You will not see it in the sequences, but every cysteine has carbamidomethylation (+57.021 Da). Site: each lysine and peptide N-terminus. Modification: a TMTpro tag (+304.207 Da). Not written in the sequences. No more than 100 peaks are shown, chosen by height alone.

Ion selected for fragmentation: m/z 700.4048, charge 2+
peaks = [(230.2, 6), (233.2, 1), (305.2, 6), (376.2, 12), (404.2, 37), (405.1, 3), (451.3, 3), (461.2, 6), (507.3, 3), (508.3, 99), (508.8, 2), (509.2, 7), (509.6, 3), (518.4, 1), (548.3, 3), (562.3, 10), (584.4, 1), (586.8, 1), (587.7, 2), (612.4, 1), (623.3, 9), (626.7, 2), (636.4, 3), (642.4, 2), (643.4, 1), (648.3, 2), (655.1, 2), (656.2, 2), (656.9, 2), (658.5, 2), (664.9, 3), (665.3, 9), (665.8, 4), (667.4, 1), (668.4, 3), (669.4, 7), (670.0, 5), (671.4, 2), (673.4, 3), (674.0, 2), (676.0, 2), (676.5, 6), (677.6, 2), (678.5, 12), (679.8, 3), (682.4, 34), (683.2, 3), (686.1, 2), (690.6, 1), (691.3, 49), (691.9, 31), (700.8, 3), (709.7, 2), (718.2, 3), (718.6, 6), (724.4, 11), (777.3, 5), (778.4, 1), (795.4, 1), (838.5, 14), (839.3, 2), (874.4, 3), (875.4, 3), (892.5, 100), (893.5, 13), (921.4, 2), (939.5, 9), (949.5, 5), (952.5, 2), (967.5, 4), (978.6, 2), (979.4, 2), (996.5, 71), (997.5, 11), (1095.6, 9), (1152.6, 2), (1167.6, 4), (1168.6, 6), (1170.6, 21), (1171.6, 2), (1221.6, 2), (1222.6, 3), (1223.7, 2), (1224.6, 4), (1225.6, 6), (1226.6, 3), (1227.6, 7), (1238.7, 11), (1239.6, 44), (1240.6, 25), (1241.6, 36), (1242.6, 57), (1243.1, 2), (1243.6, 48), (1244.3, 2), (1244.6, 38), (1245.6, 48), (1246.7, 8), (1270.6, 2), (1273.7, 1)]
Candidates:
#1 VGTNTDGK - 99%
Theoretical neutral mass: 1398.7964 Da | Mass error: -1.0 ppm | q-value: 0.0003 | Measured neutral mass: 1398.795 Da | Order taken from the database: none
Annotation: 376.2 a1; 404.2 b1; 405.1 b1 isotope; 451.3 y1; 508.3 y2; 562.3 b3; 623.3 y3; 658.5 b4-H2O; 676.5 b4; 677.6 b4 isotope; 691.3 precursor-H2O²⁺; 724.4 y4; 777.3 b5; 778.4 b5 isotope; 838.5 y5; 874.4 b6-H2O; 892.5 b6; 893.5 b6 isotope; 939.5 y6; 949.5 b7; 978.6 y7-H2O; 996.5 y7; 997.5 y7 isotope

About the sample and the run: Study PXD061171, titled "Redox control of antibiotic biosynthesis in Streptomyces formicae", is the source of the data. Sample species: Streptomyces formicae. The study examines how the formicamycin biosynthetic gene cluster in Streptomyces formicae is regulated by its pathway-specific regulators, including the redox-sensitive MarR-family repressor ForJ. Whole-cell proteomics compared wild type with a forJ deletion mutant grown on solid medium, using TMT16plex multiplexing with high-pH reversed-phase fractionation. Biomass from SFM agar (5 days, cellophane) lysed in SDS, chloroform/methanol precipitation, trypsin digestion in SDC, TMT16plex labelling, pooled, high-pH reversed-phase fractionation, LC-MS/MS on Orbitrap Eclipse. Conditions of this sample: material: whole-cell biomass; medium: SFM agar; time: 5 days growth. Protease: trypsin. Spectra were recorded on Orbitrap Eclipse using CID fragmentation. Expect fragment mass errors of up to 0.5 m/z.